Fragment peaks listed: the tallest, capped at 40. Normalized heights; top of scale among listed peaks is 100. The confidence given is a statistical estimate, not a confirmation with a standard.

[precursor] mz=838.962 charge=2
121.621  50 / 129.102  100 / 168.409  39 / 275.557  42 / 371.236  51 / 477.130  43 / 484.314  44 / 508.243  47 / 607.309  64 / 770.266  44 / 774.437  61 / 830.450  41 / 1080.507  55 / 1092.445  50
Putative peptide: LKELIEESKPDFTK
Est. probability: 90%
Mods: none
Formula: C76H125N17O25
Monoisotopic mass: 1675.9033 Da
Explained intensity: 49%
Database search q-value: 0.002
Source protein: glutamine--fructose-6-phosphate transaminase (isomerizing) (ASPBRDRAFT_208488, A0A1L9UGQ4)
Position in protein: 62-75
Observed mass: 1675.909 Da
Order not shown by the fragments: L1-E3, E6-K9, P10-K14
Assigned peaks: y(1)-H2O+ at 129.102; b(3)+ at 371.236; b(4)+ at 484.314; y(5)+ at 607.309; precursor-NH3++ at 830.450; y(9)+ at 1080.507

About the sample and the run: Organism(s): Aspergillus brasiliensis CBS 101740. The sample: strain: CBS 101740; material: conidia; treatment: pulsed light; dose: 1.24 J/cm2. Digest: trypsin. Acquired on Q Exactive HF.